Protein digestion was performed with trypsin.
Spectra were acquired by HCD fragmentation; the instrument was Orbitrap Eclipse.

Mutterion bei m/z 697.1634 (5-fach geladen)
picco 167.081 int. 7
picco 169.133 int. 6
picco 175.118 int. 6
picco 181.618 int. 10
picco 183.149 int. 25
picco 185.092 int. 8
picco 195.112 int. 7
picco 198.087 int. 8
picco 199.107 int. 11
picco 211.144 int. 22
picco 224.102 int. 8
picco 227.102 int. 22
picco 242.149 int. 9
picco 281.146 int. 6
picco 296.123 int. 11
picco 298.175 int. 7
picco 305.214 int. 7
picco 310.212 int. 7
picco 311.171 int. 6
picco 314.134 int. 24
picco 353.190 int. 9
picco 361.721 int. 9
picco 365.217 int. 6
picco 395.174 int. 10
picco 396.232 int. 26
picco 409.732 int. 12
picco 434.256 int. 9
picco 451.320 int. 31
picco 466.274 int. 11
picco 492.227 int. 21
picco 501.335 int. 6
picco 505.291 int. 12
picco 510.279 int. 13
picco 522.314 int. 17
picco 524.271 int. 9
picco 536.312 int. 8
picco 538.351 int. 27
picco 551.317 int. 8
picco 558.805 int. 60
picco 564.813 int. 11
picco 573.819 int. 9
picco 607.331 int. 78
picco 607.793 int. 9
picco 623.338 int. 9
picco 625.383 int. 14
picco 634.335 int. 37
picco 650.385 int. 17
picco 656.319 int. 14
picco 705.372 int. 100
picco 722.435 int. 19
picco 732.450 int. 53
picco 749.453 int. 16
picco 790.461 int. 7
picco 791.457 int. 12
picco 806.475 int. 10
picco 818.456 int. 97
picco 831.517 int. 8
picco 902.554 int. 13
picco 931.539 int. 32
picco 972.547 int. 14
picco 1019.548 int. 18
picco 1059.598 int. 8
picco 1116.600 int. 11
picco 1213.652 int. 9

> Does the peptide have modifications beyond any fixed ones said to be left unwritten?
Yes. Modification list: a TMTpro tag on the N-terminus, phosphorylation on S23 and a TMTpro tag on K27.

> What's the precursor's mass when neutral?
3480.781 Da, the result of (m/z minus 1.00728) times 5.

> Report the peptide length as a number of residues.
Length: 27 residues.

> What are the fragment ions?
int(SP-H2O) 167.081
int(PI-CO) 183.149
int(SP) 185.092
int(PP) 195.112
int(TP) 199.107
int(PI) 211.144
int(PE) 227.102
int(LQ) 242.149
int(PES-H2O) 296.123
int(SPI) 298.175
intact tag 305.214
int(PIV) 310.212
int(PES) 314.134
y4²⁺ 361.721
y5-H3PO4²⁺ 396.232
b1 434.256
y1 451.320
b2 505.291
y7-H3PO4²⁺ 510.279
int(PESPI) 524.271
y2 538.351
y8-H3PO4²⁺ 558.805
y9-H3PO4²⁺ 607.331
y8²⁺ 607.793
int(PESPIV) 623.338
y3 625.383
b3 634.335
y9²⁺ 656.319
b4 705.372
y4 722.435
a5 790.461
y5-H3PO4 791.457
b5 818.456
b6 931.539
y7-H3PO4 1019.548
b7 1059.598
y8-H3PO4 1116.600
y9-H3PO4 1213.652

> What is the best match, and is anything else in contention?
#1 [+304.2071]-EAEALLQSMGLTPESPIVPPPMS[+79.9663]PSSK[+304.2071] - 99%

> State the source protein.
Isoform 2B of Cytoplasmic dynein 1 intermediate chain 2 (DYNC1I2, Q13409-2), residues 59 to 85.

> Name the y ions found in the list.
y1, y2, y3, y4, y8 and y9.

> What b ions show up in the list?
b1, b2, b3, b4, b5, b6 and b7.

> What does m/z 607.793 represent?
Peak m/z 607.793 -> y8²⁺: the last 8 residues (PPMSPSSK), charge 2+.